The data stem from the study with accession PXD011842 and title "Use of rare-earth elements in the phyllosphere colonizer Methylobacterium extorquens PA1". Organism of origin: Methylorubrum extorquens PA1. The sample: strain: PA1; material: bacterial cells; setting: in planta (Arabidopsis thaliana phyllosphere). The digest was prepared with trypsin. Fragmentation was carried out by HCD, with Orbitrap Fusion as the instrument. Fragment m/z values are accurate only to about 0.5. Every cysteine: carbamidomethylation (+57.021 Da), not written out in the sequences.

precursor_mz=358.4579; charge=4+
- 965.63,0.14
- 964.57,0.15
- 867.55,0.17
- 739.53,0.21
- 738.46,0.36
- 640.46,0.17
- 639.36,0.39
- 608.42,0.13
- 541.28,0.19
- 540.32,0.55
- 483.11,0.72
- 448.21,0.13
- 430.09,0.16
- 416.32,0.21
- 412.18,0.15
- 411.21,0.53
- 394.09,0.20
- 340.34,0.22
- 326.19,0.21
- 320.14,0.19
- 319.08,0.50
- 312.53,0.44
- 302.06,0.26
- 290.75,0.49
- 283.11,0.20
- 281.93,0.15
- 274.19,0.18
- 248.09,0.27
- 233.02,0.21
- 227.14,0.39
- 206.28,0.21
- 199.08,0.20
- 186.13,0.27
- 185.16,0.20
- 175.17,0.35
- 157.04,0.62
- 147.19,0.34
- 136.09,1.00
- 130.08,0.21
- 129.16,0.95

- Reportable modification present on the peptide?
  No.

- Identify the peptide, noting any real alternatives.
  LAPGKPEVVEHVR
Confidence in the match: 99%

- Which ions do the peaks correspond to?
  {"y8++": 483.11, "y1-H2O or a2": 157.04, "y4": 540.32, "y3": 411.21, "y5": 639.36, "y6": 738.46, "y1": 175.17, "y11+++": 416.32, "y3++": 206.28, "y6 M+1": 739.53, "b2": 185.16, "b6++": 283.11, "y4 M+1": 541.28, "y2": 274.19, "y5 M+1": 640.46, "y7": 867.55, "y3 M+1": 412.18, "y8": 964.57}

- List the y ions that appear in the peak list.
  y1, y2, y3, y4, y5, y6, y7, y8 and y11.